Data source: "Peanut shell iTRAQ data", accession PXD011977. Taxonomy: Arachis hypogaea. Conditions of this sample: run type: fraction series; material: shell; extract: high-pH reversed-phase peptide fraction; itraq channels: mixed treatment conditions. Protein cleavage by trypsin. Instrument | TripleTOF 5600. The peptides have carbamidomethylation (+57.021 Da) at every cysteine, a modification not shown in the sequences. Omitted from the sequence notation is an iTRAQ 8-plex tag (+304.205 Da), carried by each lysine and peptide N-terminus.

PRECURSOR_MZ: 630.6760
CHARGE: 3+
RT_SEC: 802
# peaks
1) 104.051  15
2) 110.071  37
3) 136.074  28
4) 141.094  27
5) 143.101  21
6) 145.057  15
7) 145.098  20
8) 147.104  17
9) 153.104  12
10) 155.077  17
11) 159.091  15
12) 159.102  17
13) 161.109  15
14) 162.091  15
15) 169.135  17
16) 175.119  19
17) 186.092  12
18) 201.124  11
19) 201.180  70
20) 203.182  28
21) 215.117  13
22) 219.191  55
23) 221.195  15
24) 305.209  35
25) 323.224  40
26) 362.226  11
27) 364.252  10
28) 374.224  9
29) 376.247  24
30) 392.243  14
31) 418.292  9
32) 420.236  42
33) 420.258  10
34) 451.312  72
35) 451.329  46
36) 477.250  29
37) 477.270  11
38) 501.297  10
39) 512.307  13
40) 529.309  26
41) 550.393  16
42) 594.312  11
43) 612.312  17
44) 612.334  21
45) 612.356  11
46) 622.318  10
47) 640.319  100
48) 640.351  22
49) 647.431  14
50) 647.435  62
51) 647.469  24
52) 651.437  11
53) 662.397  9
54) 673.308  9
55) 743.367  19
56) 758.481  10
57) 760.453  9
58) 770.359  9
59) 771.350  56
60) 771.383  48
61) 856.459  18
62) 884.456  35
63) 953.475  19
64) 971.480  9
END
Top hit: DGYMISSGQPVK - firm, 99%
Mass error: -6.2 ppm | Share of listed intensity explained: 39% | Bond coverage: 9 of 11 | Order not fixed by the main ion series: S7-Q9
Annotated peaks:
y1	451.312
y2	550.393
y3	647.435
b1	420.236
b2	477.270
b3	640.319
b4	771.350
b5	884.456
b6	971.480
y4-NH3	758.481
b3-H2O	622.318
b6-H2O	953.475
a1	392.243
a3	612.334
a4	743.367
imm. M	104.051
imm. Y	136.074
intact tag	305.209